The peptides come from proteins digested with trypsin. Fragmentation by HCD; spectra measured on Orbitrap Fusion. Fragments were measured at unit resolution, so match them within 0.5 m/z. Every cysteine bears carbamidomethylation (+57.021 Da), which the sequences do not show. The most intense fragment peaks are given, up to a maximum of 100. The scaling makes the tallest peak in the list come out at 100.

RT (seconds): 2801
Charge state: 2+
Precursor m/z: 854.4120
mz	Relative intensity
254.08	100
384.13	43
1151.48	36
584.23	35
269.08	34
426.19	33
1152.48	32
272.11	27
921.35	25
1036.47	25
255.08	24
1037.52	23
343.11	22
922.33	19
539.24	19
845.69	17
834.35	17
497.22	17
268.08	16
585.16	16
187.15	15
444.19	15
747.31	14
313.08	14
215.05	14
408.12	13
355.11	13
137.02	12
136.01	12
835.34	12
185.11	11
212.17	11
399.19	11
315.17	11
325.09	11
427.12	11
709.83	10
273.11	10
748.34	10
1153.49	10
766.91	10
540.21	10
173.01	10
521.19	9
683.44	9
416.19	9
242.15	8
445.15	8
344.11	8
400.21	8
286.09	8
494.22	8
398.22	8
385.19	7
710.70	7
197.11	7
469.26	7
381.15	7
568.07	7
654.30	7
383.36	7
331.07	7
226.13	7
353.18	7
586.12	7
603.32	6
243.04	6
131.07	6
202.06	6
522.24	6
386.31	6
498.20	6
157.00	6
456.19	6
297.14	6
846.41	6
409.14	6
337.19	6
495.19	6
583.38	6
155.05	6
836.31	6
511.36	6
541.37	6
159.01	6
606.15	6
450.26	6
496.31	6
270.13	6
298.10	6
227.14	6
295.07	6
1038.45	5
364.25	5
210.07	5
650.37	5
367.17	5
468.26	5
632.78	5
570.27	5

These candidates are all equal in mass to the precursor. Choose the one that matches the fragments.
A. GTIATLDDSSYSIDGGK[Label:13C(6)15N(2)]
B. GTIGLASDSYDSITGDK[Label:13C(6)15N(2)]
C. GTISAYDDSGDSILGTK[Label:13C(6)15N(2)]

A, which is GTIATLDDSSYSIDGGK[Label:13C(6)15N(2)].

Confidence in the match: firm
Peak identities:
131.07  a2
136.01  immonium Y
137.02  y1-H2O
155.05  y1
159.01  b2
212.17  y2
254.08  b3-H2O
269.08  y3
272.11  b3
315.17  a4
325.09  b4-H2O
343.11  b4
367.17  y4-NH3
384.13  y4
385.19  y4 iso1
416.19  a5
426.19  b5-H2O
427.12  b5-H2O iso1
444.19  b5
497.22  y5
498.20  y5 iso1
539.24  b6-H2O
584.23  y6
585.16  y6 iso1
632.78  y12(2+)
654.30  b7-H2O
683.44  y13(2+)
747.31  y7
834.35  y8
835.34  y8 iso1
921.35  y9
1036.47  y10
1151.48  y11
1152.48  y11 iso1